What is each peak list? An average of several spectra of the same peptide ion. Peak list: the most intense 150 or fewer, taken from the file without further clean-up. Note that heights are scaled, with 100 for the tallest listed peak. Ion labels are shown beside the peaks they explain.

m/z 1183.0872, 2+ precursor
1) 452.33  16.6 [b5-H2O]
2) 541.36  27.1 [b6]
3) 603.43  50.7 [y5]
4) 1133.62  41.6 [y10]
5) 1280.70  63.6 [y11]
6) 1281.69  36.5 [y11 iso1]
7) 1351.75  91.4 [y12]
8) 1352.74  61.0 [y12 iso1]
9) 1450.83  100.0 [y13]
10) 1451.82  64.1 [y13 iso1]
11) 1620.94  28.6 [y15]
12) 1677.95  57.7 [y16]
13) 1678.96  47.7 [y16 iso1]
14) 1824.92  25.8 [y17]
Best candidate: ADPVSAFGGIVAFNTTVDEDLAR
Certainty: 90%
Chemical formula: C104H161N27O36 | Calculated monoisotopic mass: 2364.1598 Da | Explained intensity: 100% | Bonds covered: 8 of 22

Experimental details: Species: Zea mays. Fragmentation technique: HCD. Fragments were measured at unit resolution, so match them within 0.5 m/z.